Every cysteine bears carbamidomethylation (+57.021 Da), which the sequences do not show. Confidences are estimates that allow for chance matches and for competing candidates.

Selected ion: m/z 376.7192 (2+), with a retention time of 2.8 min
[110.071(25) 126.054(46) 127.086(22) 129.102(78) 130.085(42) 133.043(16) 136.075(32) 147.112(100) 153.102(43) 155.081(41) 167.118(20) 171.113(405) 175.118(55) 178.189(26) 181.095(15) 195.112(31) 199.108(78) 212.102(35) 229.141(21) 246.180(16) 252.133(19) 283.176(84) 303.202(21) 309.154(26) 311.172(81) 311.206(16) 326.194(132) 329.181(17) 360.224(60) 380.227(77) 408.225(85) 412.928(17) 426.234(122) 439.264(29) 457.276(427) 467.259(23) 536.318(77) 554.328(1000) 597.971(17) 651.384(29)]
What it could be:
* TPPPGGVK, 99%
Mods: none
Theoretical neutral mass: 751.4228 Da
Matched intensity: 79%
Cleavages seen: 7 of 7
Explained peaks:
[110.071(25)[?] 126.054(46)[?] 127.086(22)[internal-PG-CO] 129.102(78)[y1-H2O] 130.085(42)[y1-NH3] 133.043(16)[?] 136.075(32)[?] 147.112(100)[y1] 153.102(43)[?] 155.081(41)[internal-PG] 167.118(20)[internal-PP-CO] 171.113(405)[a2] 175.118(55)[?] 178.189(26)[?] 181.095(15)[b2-H2O] 195.112(31)[internal-PP] 199.108(78)[b2] 212.102(35)[internal-PGG] 229.141(21)[y5^2+] 246.180(16)[y2] 252.133(19)[internal-PPG] 283.176(84)[?] 303.202(21)[y3] 309.154(26)[internal-PPGG] 311.172(81)[internal-PGGV] 311.206(16)[?] 326.194(132)[y7^2+] 329.181(17)[?] 360.224(60)[y4] 380.227(77)[?] 408.225(85)[internal-PPGGV] 412.928(17)[?] 426.234(122)[?] 439.264(29)[?] 457.276(427)[y5] 467.259(23)[?] 536.318(77)[?] 554.328(1000)[y6] 597.971(17)[?] 651.384(29)[y7]]

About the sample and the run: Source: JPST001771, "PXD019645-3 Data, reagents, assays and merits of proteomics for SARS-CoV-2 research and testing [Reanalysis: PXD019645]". Proteolytic enzyme: trypsin. Mass spectrometer: Orbitrap Fusion Lumos.